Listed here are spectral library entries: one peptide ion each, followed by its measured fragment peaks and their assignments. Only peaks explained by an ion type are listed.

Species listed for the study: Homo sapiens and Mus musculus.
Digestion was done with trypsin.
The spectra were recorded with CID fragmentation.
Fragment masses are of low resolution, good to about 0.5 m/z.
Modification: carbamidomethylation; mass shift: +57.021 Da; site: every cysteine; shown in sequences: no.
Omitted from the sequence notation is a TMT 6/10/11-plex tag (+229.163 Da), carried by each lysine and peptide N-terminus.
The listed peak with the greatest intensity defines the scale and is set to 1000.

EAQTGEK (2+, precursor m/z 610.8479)
{331.2, 354} <a1>|{359.0, 713} <b1>|{359.9, 78} <b1 isotope>
{376.2, 827} <y1>|{377.3, 125} <y1 isotope>|{402.1, 178} <a2>
{430.2, 405} <b2>|{431.2, 119} <b2 isotope>|{505.1, 124} <y2>
{530.3, 54} <a3>|{558.2, 632} <b3>|{559.2, 84} <b3 isotope>
{601.6, 729} <prec-H2O 2+>|{631.2, 75} <a4>|{659.4, 317} <b4>
{663.2, 740} <y4>|{664.4, 132} <y4 isotope>|{716.4, 140} <b5>
{717.5, 66} <b5 isotope>|{774.2, 273} <y5-NH3>|{775.3, 44} <y5-NH3 isotope>
{791.3, 356} <y5>|{845.4, 611} <b6>|{846.4, 114} <b6 isotope>
{862.3, 1000} <y6>|{863.3, 608} <y6 isotope>
Confidence: very strong, 99%

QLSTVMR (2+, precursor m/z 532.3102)
{158.0, 70} <y1-NH3>|{175.0, 274} <y1>|{289.1, 243} <y2-NH3>
{330.1, 184} <a1>|{358.1, 413} <b1>|{359.2, 36} <b1 isotope>
{405.1, 39} <y3>|{443.2, 70} <a2>|{471.2, 241} <b2>
{472.2, 34} <b2 isotope>|{506.2, 57} <y4>|{523.5, 1000} <prec-H2O 2+>
{558.2, 124} <b3>|{559.3, 25} <b3 isotope>|{593.2, 236} <y5>
{659.3, 390} <b4>|{660.3, 54} <b4 isotope>|{706.3, 483} <y6>
{740.4, 386} <b5-H2O>|{872.4, 27} <b6-NH3>|{889.5, 591} <b6>
{890.5, 117} <b6 isotope>
Confidence: very strong, 99%

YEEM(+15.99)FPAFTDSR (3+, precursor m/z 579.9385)
{377.1, 69} <y3>|{378.0, 25} <y3 isotope>|{397.2, 1000} <y7 2+>
{399.6, 251} <b4 2+>|{470.7, 215} <y8 2+>|{473.1, 286} <b5 2+>
{521.6, 92} <b6 2+>|{522.2, 46} <b2>|{557.2, 219} <b7 2+>
{574.0, 247} <prec-H2O 3+>|{625.2, 215} <y5>|{630.7, 110} <b8 2+>
{651.3, 24} <b3>|{681.8, 91} <b9 2+>|{696.2, 94} <y6>
{697.4, 23} <y6 isotope>|{793.1, 757} <y7>|{794.3, 150} <y7 isotope>
{798.2, 435} <b4>|{799.4, 141} <b4 isotope>|{940.3, 30} <y8>
{945.3, 451} <b5>|{946.3, 218} <b5 isotope>|{1113.4, 30} <b7>
{1114.4, 18} <b7 isotope>
Confidence: very strong, 99%